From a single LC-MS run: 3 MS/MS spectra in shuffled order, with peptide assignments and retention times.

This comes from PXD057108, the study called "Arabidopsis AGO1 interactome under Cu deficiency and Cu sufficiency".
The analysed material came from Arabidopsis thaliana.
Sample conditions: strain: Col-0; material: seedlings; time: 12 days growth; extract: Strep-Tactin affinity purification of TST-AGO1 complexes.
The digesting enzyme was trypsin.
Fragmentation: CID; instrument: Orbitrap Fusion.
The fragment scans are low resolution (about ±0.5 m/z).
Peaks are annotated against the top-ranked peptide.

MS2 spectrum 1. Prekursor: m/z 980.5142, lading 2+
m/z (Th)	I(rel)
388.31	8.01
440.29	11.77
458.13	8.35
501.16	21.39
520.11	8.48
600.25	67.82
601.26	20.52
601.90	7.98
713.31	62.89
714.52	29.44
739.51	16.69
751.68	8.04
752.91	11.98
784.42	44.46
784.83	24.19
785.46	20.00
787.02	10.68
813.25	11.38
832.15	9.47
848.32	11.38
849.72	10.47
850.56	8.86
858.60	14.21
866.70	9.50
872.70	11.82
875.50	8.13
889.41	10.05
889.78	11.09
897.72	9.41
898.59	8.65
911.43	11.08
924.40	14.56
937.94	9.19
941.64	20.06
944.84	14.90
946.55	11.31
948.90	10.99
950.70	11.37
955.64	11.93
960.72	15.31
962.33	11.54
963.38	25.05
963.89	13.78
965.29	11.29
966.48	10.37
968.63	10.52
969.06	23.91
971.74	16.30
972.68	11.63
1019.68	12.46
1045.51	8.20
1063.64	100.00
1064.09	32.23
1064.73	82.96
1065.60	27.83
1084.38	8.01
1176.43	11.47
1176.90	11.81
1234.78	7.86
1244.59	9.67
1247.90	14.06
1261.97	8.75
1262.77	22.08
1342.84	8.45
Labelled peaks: y3 +HKR (440.29), y6 +PSD (739.51), y9 +PVQ (1063.64), y10 +I (1176.90), y11 +A (1247.90), b4 (501.16), b5 +V (600.25), b6 +I (713.31), b7 +A (784.42), y12-H2O (1342.84), precursor-H2O²⁺ (971.74), b5 iso1 (601.26)
Match: [Acetyl]-AEEEVIAIPVQPSDHKR (99%)
tR = 46.7 min

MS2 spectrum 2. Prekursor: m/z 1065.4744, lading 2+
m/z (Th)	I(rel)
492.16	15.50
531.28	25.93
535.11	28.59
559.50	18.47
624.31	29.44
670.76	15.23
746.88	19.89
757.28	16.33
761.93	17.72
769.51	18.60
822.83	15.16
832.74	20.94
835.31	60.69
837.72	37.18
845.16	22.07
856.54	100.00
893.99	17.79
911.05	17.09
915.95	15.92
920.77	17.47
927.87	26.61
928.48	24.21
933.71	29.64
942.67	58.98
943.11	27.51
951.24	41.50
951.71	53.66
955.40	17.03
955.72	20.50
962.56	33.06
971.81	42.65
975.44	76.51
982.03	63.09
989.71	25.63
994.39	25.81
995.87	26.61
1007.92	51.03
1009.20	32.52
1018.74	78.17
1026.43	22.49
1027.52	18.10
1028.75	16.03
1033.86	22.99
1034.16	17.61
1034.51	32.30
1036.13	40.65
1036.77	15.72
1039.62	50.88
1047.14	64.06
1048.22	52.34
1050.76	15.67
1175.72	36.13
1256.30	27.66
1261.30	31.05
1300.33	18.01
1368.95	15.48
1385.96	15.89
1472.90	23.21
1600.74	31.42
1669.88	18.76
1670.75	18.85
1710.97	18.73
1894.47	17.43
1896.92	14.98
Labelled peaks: y5 (535.11), y7 +FS (769.51), y8 +S (856.54), y9 +V (955.72), y14²⁺ (757.28), y15 +S (1600.74), y17²⁺ +VS (893.99), y18²⁺ +D (951.71), b11 (1175.72), b16 (1710.97), b18 +AD (1896.92)
Match: EVDVSSKEGEDVSFSDADSK (99%)
tR = 36.2 min

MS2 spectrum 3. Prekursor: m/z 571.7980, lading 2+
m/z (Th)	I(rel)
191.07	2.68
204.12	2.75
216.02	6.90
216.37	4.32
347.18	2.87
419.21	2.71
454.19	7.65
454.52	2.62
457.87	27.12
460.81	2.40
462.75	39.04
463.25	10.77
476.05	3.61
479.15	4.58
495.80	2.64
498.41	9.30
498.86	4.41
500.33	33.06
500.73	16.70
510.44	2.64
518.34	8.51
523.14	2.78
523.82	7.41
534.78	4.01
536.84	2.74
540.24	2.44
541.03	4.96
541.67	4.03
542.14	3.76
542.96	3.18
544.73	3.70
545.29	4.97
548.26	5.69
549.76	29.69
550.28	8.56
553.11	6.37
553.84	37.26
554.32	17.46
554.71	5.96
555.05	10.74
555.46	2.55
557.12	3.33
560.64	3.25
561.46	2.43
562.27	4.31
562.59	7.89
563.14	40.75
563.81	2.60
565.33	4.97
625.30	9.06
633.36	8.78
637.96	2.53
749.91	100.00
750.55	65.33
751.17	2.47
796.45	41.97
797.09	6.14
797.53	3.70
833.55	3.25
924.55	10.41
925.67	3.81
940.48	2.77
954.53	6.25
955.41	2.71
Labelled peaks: y2 +GK (204.12), y4 +NT (419.21), y5 +V (518.34), y6 +D (633.36), y7 +Y (796.45), y8 +K (924.55), y8²⁺ (462.75), y9²⁺ +A (498.41), b3 +FAK (347.18), b4 +Y (510.44), b5 +D (625.30), a2 (191.07), precursor-H2O²⁺ (563.14), y8 iso1 (925.67)
Match: FAKYDVNTGK (99%)
tR = 24.6 min